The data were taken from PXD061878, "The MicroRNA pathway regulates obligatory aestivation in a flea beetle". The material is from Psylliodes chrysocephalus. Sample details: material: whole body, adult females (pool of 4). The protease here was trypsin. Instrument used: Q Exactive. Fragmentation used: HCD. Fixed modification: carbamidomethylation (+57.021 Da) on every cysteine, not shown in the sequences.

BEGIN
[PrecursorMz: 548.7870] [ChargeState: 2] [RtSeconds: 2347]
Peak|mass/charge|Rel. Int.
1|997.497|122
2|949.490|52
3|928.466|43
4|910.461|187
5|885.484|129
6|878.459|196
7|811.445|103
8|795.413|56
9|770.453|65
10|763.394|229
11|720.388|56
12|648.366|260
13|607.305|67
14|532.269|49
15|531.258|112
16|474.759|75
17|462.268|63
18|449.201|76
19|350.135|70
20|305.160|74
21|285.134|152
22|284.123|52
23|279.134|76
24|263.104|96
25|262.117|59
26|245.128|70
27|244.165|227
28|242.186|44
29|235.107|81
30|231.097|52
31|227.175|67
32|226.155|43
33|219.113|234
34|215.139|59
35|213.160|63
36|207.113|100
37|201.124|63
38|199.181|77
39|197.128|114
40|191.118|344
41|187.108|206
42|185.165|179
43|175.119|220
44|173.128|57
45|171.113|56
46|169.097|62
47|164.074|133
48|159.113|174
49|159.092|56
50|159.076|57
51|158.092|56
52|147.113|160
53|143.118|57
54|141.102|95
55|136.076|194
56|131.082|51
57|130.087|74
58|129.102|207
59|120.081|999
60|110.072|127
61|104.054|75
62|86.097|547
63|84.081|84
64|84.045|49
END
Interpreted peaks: 147.113 [y1+ +K] | 244.165 [y2+ +P] | 607.305 [y5+ +ESF] | 720.388 [y6+ +L] | 878.459 [y8+ +SA] | 949.490 [y9+ +A] | 219.113 [b2+ +FA] | 129.102 [y1-H2O+] | 130.087 [y1-NH3+] | 226.155 [y2-H2O+] | 191.118 [a2+] | 84.045 [Imm-E-H2O] | 84.081 [Imm-K-NH3] | 86.097 [Imm-L/I] | 120.081 [Imm-F]
Leading candidate: FASALESFPK (95%)
Mass error: -0.6 ppm
Intensity explained: 41%
Bonds covered: 6 of 9
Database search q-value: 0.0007
Organism: Psylliodes chrysocephalus
Precursor neutral mass: 1095.559 Da
Order not shown by the fragments: S3-A4, E6-F8
Likely co-fragmented peptide: VSFDVSSSLR (2+), giving 175.119 [y1+] | 187.108 [b2+] | 449.201 [b4+] | 462.268 [y4+] | 648.366 [y6+] | 763.394 [y7+] | 910.461 [y8+] | 997.497 [y9+]